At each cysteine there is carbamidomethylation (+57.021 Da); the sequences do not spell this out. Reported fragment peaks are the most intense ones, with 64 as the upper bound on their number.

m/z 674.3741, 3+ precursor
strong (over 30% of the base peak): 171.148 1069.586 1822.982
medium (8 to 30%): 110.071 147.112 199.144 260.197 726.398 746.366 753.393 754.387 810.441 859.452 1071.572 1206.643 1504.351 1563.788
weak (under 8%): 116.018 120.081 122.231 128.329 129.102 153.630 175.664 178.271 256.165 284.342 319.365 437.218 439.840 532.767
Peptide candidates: {"VVGFIGELHPILAADNDLK": "99%"}
Matched intensity: 70%
Bond coverage: 9 of 18
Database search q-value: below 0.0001
Neutral mass: 2020.100 Da
Assigned peaks: y1 +K = 147.11, y2 +L = 260.20, y7 = 746.37, y8 +L = 859.45, y10 +PI = 1069.59, y11 +H = 1206.64, y14^2 +GEL = 753.39, y17 +GFI = 1822.98, b2 +VV = 199.14, b3 +G = 256.17, y1-H2O = 129.10, a2 = 171.15, Imm-H = 110.07, Imm-F = 120.08

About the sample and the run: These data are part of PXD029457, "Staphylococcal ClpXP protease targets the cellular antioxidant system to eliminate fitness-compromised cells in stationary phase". The sample was prepared from Staphylococcus aureus. Cleavage enzyme: trypsin. Measurements were performed with Orbitrap Fusion Lumos as the instrument.